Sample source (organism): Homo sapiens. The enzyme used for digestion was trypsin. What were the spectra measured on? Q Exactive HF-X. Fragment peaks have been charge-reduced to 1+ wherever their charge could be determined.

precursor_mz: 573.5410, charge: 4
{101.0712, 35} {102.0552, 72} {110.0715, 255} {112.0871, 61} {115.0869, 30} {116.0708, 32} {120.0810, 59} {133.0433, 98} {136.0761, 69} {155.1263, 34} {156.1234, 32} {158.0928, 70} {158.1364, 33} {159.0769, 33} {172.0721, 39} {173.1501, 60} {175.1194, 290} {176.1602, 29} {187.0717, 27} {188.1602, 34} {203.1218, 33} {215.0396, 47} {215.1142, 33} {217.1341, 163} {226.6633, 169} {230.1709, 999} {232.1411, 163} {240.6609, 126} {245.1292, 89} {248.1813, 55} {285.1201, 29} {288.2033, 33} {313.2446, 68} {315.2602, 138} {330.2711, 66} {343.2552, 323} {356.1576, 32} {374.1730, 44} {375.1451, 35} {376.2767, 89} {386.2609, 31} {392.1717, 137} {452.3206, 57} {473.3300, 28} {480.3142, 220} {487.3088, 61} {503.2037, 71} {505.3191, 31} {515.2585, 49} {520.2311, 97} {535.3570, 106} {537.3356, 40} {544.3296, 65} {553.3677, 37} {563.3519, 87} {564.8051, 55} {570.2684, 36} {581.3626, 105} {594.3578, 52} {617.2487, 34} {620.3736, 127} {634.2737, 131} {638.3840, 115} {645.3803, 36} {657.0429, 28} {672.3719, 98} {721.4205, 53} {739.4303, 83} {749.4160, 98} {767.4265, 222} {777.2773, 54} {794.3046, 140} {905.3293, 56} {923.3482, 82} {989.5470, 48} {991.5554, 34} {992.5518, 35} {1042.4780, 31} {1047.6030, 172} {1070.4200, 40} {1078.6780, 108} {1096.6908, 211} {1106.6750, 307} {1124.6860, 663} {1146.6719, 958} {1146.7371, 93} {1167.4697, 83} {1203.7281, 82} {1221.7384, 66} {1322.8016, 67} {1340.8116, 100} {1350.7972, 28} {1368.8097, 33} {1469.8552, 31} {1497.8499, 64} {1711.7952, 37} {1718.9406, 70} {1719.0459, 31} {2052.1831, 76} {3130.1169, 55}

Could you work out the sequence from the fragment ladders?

Since the precursor at m/z 573.5410 has charge 4+, its neutral mass is 2290.135 Da.

The y-ion series, read from the C-terminus, with a start of 19.018 (water plus a proton):
y1 175.1194: +156.1016 = R
y2 232.1411: +57.0217 = G
y3 392.1717: +160.0306 = C(+57.02)
y4 520.2311: +128.0594 = Q
y5 634.2737: +114.0426 = N
y6 794.3046: +160.0309 = C(+57.02)
y7 923.3482: +129.0436 = E
y8 1070.4200: +147.0718 = F
y9 1167.4697: +97.0497 = P
Intact peptide (MH+) less the final y ion: 1123.67 = a gap, left open

b ions: N-terminus first, starting mass one proton (1.007):
b1 343.2552: +342.2479 = L/I with the terminal +229.16
b2 480.3142: +137.0590 = H
b3 581.3626: +101.0484 = T
b4 638.3840: +57.0214 = G
b5 767.4265: +129.0425 = E
b6 1124.6860: +357.2595 = K(+229.16)
b7 1221.7384: +97.0524 = P
b8 1368.8097: +147.0713 = F
b9 1497.8499: +129.0402 = E

Record: peptide (tmt)-IHTGEK(tmt)PFEC(cam)NQC(cam)GR, matched; mass 2290.135 Da, calculated. The ladders do not distinguish L from I.

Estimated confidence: 99%
Fragment matches: y1 175.1194, y2 232.1411, y3 392.1717, y4 520.2311, y5 634.2737, y6 794.3046, y7 923.3482, y8 1070.4200, y9 1167.4697, b1 343.2552, b2 480.3142, b2(2+) 240.6609, b3 581.3626, b4 638.3840, b5 767.4265, b6 1124.6860, b7 1221.7384, b8 1368.8097, b9 1497.8499, y1-17 158.0928, y2-17 215.1142, y3-17 375.1451, y4-17 503.2037, y5-17 617.2487, y6-17 777.2773, y7-18 905.3293, b3-18 563.3519, b4-18 620.3736, b6-18 1106.6750, b7-18 1203.7281, b8-18 1350.7972, a1 315.2602, a2 452.3206, a3 553.3677, a5 739.4303, a6 1096.6908, a8 1340.8116, a9 1469.8552, internal-TG 159.0769, internal-GE 187.0717, internal-PF-28 217.1341, internal-PF 245.1292, internal-PFE 374.1730, internal-EK(tmt) 487.3088, internal-GEK(tmt) 544.3296, internal-TGEK(tmt) 645.3803, imm(Q) 101.0712, imm(E) 102.0552, imm(H) 110.0715, imm(R-17) 112.0871, imm(F) 120.0810, imm(C(cam)) 133.0433, whole tag 230.1709